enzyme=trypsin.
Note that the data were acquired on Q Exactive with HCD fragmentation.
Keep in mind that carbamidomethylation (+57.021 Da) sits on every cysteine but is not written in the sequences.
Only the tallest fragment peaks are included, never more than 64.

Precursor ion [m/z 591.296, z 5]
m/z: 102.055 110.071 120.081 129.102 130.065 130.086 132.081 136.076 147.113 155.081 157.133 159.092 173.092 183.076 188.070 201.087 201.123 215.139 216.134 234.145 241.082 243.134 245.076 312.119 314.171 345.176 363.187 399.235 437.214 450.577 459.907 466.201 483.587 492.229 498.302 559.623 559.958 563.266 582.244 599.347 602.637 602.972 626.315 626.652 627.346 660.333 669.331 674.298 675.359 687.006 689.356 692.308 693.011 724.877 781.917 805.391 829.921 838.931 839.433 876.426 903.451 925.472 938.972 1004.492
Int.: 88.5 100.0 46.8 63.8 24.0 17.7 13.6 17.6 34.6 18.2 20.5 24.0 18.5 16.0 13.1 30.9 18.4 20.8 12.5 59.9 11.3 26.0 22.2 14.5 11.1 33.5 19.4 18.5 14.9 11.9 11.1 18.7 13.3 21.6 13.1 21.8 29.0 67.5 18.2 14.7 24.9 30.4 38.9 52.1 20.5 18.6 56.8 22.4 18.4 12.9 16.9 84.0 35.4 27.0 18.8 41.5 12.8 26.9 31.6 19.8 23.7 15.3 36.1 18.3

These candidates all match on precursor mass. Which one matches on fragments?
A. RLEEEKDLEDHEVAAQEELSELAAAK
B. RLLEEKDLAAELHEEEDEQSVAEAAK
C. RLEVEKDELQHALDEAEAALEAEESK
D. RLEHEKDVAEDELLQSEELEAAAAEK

RLEVEKDELQHALDEAEAALEAEESK, option C. Match counts for b and y ions: 2 for A, 2 for B, 23 for C and 8 for D.

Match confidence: secure
Fragment matches:
102.055 → imm(E)
110.071 → imm(H)
129.102 → y1-H2O
130.086 → y1-NH3
147.113 → y1
173.092 → y3-H2O++
183.076 → int(EA-H2O)
201.087 → int(EA)
215.139 → int(LE-CO)
216.134 → y2-H2O
234.145 → y2
243.134 → int(LE)
245.076 → int(DE)
314.171 → int(ALE)
345.176 → y3-H2O
363.187 → y3
399.235 → b3
437.214 → int(HALD)
459.907 → b11+++
483.587 → b12+++
492.229 → y4
498.302 → b4
559.623 → b14+++
559.958 → b14+++ iso1
563.266 → y5
599.347 → a5
602.637 → b15+++
602.972 → b15+++ iso1
626.315 → b16+++
626.652 → b16+++ iso1
627.346 → b5
669.331 → b17+++
674.298 → y6-H2O
689.356 → b11++
692.308 → y6
693.011 → b18+++
724.877 → b12++
805.391 → y7
829.921 → b14-H2O++
838.931 → b14++
839.433 → b14++ iso1
876.426 → y8
903.451 → b15++
938.972 → b16++